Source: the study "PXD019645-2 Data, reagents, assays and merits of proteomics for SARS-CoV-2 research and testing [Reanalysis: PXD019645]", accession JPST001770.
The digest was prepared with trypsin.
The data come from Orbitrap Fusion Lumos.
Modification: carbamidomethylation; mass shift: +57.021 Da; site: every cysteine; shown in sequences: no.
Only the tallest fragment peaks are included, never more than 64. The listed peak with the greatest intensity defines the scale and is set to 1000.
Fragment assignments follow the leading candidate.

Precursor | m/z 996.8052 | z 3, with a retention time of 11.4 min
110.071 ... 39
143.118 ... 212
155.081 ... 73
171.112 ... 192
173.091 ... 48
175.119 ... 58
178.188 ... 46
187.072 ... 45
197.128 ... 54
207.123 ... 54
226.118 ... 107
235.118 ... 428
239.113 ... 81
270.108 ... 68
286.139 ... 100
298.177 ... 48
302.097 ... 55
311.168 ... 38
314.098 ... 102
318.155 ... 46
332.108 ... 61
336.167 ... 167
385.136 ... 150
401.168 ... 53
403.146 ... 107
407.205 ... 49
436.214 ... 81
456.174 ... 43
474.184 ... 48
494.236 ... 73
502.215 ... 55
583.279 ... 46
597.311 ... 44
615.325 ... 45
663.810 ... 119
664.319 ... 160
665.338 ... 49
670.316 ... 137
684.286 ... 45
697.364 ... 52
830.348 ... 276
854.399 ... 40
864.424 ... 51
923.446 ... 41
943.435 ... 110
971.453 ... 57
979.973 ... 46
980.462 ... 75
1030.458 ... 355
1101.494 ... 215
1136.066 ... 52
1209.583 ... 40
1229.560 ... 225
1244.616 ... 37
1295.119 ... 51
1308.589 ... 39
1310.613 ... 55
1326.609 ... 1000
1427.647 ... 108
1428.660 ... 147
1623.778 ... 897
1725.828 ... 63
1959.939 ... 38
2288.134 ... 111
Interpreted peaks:
175.119	y1
436.214	y4
583.279	y5
670.316	y6
830.348	y7
943.435	y8
1101.494	y10
1229.560	y12
1326.609	y13
663.810	y13^2
1427.647	y14
1623.778	y16
171.112	b2
286.139	b3
401.168	b4
502.215	b5
1030.458	b11
979.973	b21^2
1308.589	y13-H2O
971.453	y19-NH3^2
684.286	b7-H2O
854.399	b9-H2O
143.118	a2
155.081	int(PG)
173.091	int(TA)
187.072	int(AD)
197.128	int(PV)
207.123	int(PH-CO)
226.118	int(PGA)
235.118	int(PH)
239.113	int(HT)
298.177	int(TPV)
302.097	int(ADD)
314.098	int(DDT-H2O)
318.155	int(PHT-H2O)
332.108	int(DDT)
336.167	int(PHT)
403.146	int(ADDT)
407.205	int(APHT)
110.071	immonium H
1428.660	y14 13C
Best candidate: VADDTAEGLSAPHTPVTPGAASLCSFSSSR
Estimated confidence: very strong
Calculated monoisotopic mass: 2987.3931 Da; Bonds covered: 17 of 29